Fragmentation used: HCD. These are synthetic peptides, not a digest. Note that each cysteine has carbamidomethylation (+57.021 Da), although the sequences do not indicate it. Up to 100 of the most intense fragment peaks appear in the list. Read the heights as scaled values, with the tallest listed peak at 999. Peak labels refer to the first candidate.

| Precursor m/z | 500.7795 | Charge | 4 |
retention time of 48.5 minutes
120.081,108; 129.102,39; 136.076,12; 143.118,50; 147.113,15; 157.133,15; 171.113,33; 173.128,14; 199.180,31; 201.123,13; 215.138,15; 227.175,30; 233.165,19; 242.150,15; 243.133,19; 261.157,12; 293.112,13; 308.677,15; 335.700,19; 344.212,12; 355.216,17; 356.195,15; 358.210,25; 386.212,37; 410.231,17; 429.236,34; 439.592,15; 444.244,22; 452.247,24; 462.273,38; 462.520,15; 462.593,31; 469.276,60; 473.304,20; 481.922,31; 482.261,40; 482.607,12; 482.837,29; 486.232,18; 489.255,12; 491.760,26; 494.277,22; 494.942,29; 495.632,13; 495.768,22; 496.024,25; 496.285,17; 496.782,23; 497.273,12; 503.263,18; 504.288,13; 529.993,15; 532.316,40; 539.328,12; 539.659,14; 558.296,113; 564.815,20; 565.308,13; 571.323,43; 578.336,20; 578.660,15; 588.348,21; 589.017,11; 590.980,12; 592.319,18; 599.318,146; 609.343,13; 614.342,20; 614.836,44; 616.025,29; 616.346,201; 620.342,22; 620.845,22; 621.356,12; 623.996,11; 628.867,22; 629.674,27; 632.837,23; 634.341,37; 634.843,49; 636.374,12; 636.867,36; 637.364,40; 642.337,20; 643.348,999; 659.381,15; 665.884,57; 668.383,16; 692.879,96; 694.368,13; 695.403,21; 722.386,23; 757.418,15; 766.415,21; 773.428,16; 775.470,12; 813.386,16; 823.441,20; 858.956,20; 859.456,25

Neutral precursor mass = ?
1999.089 Da; that is (m/z − 1.00728) times 4.

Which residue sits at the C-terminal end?
Lysine (K)

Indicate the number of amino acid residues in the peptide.
Residues: 18.

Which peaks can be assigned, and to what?
imm F 120.08; y1-H2O 129.10; imm Y 136.08; a2 143.12; y1 147.11; b2 171.11; int. II-CO 199.18; int. II 227.18; int. GLA 242.15; int. GLAN 356.20; y10 3+ 410.23; y11 3+ 429.24; y7 2+ 444.24; b5-NH3 452.25; b5 469.28; y4 473.30; parent-H2O 4+ 496.29; y9 2+ 558.30; a6 588.35; b6-NH3 599.32; y10 2+ 614.84; b6 616.35; y17 3+ 629.67; y11-H2O 2+ 634.34; y11-NH3 2+ 634.84; y5 636.37; y11 2+ 643.35; y12 2+ 692.88; y13-H2O 2+ 757.42; y13 2+ 766.42; y6 773.43; y14 2+ 823.44; y15 2+ 858.96; y15 2+ isotope 859.46

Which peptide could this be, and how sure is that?
IGLANFVGIIDNHYPKTK
Conf.: confident, 99%

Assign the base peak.
The ion at m/z 643.348 is y11 2+, corresponding to the last 11 residues (GIIDNHYPKTK), charge 2+.

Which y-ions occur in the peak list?
y1, y4, y5, y6, y7, y9, y10, y11, y12, y13, y14, y15 and y17.

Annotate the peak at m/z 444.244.
The identity of the m/z 444.244 peak is y7 2+: the last 7 residues (NHYPKTK), charge 2+.

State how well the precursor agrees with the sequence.
The calculated m/z comes out at 500.7796, for an error of -0.1 ppm.